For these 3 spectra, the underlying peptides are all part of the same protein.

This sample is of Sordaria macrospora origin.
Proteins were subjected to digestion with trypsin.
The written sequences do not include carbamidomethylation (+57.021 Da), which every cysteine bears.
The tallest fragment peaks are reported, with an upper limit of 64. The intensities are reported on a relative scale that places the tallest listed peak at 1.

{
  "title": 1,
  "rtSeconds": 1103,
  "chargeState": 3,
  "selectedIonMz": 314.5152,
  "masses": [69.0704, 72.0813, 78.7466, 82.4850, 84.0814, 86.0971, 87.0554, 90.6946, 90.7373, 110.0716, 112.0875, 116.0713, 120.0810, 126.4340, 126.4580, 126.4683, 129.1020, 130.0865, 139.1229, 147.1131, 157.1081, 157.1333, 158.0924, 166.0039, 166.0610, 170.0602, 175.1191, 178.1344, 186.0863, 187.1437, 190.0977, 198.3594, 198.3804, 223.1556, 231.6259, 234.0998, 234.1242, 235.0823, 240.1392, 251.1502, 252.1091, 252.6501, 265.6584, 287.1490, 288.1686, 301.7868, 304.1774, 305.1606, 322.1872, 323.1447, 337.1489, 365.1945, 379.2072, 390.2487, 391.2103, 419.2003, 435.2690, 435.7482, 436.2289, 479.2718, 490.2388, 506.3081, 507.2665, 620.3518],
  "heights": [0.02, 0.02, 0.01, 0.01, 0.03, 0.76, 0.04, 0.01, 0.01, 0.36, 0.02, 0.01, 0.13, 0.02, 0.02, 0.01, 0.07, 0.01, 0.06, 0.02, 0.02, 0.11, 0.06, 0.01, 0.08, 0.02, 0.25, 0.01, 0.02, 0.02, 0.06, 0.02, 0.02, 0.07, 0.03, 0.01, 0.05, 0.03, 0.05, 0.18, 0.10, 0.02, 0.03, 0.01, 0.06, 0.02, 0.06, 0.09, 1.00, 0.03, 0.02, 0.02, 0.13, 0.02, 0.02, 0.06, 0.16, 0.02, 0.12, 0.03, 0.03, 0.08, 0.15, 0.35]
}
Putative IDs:
1) ALHNALFR - 0.99
Peak annotations:
L/I immonium: 86.0971
N immonium: 87.0554
H immonium: 110.0716
R-NH3 immonium: 112.0875
F immonium: 120.0810
y1-H2O: 157.1081
a2: 157.1333
y1-NH3: 158.0924
y1: 175.1191
int. NA: 186.0863
int. LH-CO: 223.1556
int. LH: 251.1502
int. HN: 252.1091
b3-H2O: 304.1774
y2-NH3: 305.1606
b3: 322.1872
int. HNA: 323.1447
int. LHN: 365.1945
y6++: 379.2072
b4-NH3: 419.2003
y3: 435.2690
y7++: 435.7482
b4: 436.2289
a5: 479.2718
b5-NH3: 490.2388
y4: 506.3081
b5: 507.2665
b6: 620.3518

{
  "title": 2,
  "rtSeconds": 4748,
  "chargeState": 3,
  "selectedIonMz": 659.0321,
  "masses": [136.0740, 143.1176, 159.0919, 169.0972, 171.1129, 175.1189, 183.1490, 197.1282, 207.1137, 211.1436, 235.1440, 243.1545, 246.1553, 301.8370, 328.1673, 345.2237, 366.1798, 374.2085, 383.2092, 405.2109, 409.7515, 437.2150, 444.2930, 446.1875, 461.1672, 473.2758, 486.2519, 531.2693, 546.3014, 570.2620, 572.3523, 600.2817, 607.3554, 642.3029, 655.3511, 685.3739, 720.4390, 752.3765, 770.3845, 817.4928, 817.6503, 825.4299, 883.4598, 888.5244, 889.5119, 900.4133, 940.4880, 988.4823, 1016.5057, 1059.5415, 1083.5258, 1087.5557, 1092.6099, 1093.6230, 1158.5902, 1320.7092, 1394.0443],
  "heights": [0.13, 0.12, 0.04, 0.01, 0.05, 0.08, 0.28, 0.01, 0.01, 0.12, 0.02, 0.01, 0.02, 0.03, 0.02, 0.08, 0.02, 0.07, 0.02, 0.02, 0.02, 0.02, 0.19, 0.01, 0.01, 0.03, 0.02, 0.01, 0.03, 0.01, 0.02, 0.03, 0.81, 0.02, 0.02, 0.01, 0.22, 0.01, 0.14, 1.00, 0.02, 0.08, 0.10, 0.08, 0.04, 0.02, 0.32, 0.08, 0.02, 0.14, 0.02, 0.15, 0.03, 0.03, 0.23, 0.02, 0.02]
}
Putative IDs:
1) AVYALHDLGFAPIYVVAR - 0.99
Peak annotations:
Y immonium: 136.0740
a2: 143.1176
int. AP: 169.0972
b2: 171.1129
y1: 175.1189
int. PI-CO: 183.1490
int. PI: 211.1436
y2: 246.1553
y3: 345.2237
int. PIY: 374.2085
b4: 405.2109
int. ALHD: 437.2150
y4: 444.2930
int. PIYV: 473.2758
y5: 607.3554
b6: 655.3511
y6: 720.4390
b7-H2O: 752.3765
b7: 770.3845
y7: 817.4928
b8: 883.4598
y8: 888.5244
b9: 940.4880
b10: 1087.5557
y10: 1092.6099
b11: 1158.5902

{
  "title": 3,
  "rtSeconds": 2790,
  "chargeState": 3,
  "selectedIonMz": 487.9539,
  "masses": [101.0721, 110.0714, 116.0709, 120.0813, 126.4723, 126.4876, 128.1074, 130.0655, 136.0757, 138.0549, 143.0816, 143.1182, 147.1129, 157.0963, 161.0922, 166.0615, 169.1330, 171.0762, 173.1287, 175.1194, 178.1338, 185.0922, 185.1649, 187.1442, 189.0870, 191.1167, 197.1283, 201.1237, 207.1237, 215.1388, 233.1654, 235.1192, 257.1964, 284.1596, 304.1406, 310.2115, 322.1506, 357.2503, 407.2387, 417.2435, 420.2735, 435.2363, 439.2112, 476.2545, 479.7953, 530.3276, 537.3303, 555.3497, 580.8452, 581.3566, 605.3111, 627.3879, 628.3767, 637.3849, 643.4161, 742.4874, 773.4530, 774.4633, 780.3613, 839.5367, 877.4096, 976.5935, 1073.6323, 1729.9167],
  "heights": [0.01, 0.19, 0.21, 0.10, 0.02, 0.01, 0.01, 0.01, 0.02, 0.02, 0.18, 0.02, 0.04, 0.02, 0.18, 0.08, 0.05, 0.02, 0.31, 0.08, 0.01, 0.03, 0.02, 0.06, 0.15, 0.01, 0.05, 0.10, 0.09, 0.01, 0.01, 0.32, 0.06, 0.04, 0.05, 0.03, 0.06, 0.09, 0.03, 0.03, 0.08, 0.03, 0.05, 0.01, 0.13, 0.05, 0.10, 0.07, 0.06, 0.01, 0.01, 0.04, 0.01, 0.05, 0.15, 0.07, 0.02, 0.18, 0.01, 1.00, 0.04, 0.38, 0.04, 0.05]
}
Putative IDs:
1) STISPHPVLILER - 0.99
Peak annotations:
H immonium: 110.0714
int. SP-CO: 157.0963
a2: 161.0922
int. PV-CO: 169.1330
b2-H2O: 171.0762
int. IS-CO: 173.1287
y1: 175.1194
int. SP: 185.0922
int. TI-CO: 187.1442
b2: 189.0870
int. PV: 197.1283
int. IS: 201.1237
int. PH-CO: 207.1237
int. TI: 215.1388
int. PH: 235.1192
b3-H2O: 284.1596
int. SPH-H2O: 304.1406
int. PVL: 310.2115
int. SPH: 322.1506
y3: 417.2435
y7++: 420.2735
int. ISPH: 435.2363
y8-H2O++: 479.7953
y4: 530.3276
y9++: 537.3303
y10++: 580.8452
b6-H2O: 605.3111
y11-H2O++: 628.3767
y11++: 637.3849
y5: 643.4161
y6: 742.4874
y7: 839.5367
y8: 976.5935
y9: 1073.6323

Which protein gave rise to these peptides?
Pentafunctional AROM polypeptide (SMACR_02366, A0A8S8ZL03).